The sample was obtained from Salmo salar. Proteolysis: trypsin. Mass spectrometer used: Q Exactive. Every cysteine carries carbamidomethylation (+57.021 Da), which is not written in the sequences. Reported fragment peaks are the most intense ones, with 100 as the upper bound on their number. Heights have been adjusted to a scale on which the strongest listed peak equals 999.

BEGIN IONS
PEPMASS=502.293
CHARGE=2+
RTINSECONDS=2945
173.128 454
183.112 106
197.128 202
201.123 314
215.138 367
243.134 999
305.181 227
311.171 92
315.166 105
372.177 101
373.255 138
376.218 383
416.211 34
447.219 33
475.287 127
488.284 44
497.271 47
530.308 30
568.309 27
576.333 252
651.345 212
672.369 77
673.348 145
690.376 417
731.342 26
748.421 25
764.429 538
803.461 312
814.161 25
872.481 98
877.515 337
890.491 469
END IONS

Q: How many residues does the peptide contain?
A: The peptide has 10 residues.

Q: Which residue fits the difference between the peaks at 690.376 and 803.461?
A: With a residue mass of 113.084, leucine or isoleucine (L/I) matches the gap of 113.085.

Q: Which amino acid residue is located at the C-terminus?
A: K = lysine.

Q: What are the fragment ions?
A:
m/z 305.181: y3
m/z 376.218: y4
m/z 475.287: y5
m/z 576.333: y6
m/z 690.376: y7
m/z 803.461: y8
m/z 890.491: y9
m/z 201.123: b2
m/z 672.369: y7-H2O
m/z 673.348: y7-NH3
m/z 872.481: y9-H2O
m/z 183.112: b2-H2O
m/z 173.128: a2
m/z 315.166: internal-SLN
m/z 416.211: internal-SLNT

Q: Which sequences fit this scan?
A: ISLNTVASAK
Probability: 99%

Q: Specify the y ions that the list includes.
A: y3, y4, y5, y6, y7, y8 and y9.

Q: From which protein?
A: Complement C3 (LOC106595495, A0A1S3QRL5), residues 421 to 430 (other genes whose proteins hold it: 2).

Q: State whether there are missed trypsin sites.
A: None.